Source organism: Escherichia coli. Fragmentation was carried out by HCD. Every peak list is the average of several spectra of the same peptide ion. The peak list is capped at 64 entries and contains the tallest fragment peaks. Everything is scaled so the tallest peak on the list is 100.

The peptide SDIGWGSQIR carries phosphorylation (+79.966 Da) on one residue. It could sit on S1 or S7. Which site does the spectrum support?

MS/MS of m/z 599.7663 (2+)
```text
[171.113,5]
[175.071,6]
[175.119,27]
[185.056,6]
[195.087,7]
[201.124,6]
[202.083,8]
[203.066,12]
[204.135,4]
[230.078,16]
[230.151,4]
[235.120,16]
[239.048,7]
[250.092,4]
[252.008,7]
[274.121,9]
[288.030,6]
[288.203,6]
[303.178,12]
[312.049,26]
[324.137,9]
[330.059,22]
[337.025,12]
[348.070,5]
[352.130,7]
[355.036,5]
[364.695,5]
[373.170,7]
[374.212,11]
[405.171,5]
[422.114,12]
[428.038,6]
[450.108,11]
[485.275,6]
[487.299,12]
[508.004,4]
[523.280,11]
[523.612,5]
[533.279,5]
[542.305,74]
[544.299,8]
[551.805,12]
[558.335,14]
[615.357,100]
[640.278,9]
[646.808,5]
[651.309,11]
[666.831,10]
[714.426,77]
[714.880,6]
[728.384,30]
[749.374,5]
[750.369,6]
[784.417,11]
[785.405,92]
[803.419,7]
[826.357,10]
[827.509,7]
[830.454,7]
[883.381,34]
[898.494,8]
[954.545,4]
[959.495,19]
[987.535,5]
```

Modification site S7, peptide SDIGWGS(ph)QIR. b2 at 203.066, y6 at 826.357 and y7 at 883.381: consistent with S7, not with S1.

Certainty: 0.99
Peak labels: a2 at 175.07; y1 at 175.12; b2-H2O at 185.06; b2 at 203.07; y2 at 288.20; y6-H3PO4++ at 364.70; b4 at 373.17; y6-NH3++ at 405.17; y5-H3PO4 at 542.31; y5 at 640.28; y6-H3PO4 at 728.38; y7-H3PO4 at 785.41; y6 at 826.36; y7 at 883.38; y8-H3PO4 at 898.49